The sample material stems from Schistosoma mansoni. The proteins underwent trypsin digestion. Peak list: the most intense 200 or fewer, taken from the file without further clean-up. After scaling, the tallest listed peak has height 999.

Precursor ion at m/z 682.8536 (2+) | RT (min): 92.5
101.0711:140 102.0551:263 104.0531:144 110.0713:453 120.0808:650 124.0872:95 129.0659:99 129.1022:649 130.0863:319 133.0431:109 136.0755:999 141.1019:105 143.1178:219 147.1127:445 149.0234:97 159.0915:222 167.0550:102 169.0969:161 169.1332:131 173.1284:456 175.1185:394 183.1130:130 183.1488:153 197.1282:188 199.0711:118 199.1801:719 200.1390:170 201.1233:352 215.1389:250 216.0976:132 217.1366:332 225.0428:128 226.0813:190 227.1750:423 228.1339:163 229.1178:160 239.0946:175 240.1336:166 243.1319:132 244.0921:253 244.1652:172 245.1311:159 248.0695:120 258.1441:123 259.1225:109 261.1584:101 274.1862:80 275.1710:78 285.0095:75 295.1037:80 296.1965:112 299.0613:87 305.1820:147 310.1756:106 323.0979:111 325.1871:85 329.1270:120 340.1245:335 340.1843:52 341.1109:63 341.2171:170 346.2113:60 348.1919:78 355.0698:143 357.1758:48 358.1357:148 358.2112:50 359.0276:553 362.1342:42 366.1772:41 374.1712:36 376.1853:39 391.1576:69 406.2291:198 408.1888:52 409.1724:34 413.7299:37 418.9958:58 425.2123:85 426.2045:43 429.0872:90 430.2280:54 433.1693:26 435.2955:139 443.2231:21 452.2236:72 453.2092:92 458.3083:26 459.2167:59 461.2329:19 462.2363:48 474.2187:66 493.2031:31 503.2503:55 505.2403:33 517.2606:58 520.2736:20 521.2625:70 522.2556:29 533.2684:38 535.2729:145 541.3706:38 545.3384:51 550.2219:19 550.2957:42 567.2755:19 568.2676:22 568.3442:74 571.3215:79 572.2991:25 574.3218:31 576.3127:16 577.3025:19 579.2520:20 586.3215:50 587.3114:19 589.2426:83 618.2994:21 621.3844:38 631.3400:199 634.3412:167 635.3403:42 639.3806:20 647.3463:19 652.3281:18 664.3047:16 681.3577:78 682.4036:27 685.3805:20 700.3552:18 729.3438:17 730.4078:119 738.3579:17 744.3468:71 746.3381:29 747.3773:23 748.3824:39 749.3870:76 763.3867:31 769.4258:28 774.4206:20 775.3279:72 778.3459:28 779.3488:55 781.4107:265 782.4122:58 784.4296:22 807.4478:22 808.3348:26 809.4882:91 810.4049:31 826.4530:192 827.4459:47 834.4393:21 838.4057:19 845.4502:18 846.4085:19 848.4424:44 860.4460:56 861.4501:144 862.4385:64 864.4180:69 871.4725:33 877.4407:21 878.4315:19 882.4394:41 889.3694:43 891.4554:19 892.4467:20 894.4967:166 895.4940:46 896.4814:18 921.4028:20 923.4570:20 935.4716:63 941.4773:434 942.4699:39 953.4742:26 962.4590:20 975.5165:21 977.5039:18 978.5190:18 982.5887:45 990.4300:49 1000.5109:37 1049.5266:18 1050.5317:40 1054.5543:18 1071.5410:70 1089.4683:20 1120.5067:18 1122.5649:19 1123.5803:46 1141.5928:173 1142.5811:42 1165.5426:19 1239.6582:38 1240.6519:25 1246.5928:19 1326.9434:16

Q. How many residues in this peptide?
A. 12 residues long.

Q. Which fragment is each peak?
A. 120.0808: immonium F, 129.1022: y1-H2O, 147.1127: y1, 941.4773: b8-H2O, 201.1233: y2-NH3, 340.1245: b3-H2O, 130.0863: y1-NH3, 781.4107: y7, 102.0551: a1, 244.0921: b2, 406.2291: y4, 226.0813: b2-H2O, 200.1390: y2-H2O, 341.2171: internal NLL, 634.3412: y6, 894.4967: y8, 358.1357: b3, 305.1820: y3, 535.2729: y5, 216.0976: a2, 453.2092: b4-H2O, 341.1109: b3-NH3, 517.2606: y5-H2O, 782.4122: y7+i, 895.4940: y8+i, 635.3403: y6+i, 376.1853: internal FVE, 567.2755: b5-NH3

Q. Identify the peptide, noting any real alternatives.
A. ENNLLFVETSAK
Estimated confidence: confident

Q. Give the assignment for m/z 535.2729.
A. For m/z 535.2729, the assignment is y5: the last 5 residues (ETSAK), charge 1+.

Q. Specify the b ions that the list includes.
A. b2 and b3.